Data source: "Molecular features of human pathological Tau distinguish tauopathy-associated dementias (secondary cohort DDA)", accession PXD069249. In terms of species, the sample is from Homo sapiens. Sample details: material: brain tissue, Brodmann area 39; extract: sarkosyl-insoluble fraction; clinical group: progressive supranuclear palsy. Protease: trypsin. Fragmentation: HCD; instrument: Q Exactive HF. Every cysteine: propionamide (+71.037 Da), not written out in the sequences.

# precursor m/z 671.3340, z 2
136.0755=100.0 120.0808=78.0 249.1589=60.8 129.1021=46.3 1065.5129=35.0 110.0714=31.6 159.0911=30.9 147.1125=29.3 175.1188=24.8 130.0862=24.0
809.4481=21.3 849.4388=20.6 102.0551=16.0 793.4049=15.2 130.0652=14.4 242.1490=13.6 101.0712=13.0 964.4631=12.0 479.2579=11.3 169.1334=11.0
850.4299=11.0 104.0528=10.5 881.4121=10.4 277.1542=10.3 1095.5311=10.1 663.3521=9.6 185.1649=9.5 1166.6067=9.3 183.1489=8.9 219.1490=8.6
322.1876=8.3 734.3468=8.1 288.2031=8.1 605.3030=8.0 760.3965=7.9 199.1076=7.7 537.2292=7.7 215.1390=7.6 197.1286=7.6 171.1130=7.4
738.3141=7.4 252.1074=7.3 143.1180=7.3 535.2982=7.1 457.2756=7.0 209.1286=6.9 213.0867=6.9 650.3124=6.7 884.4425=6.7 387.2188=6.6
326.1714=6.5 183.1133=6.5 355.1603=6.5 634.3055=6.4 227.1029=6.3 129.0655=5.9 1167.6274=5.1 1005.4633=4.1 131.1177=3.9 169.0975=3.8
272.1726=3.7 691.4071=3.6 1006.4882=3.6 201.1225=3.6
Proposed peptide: YITDWQNVFR, probability 99%
Modified residues: none
Elemental formula: C63H88N16O17
Monoisotopic mass: 1340.6513 Da
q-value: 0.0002
From protein: Programmed cell death protein 6 (PDCD6, O75340)
Residues the ladder does not order: Y1-I2, N7-V8
Marked peaks: 101.0712 is Q immonium; 120.0808 is F immonium; 136.0755 is Y immonium; 159.0911 is W immonium; 175.1188 is y1; 197.1286 is int IT-H2O; 215.1390 is int IT; 249.1589 is a2; 277.1542 is b2; 322.1876 is y2; 535.2982 is y4; 663.3521 is y5; 849.4388 is y6; 964.4631 is y7; 1065.5129 is y8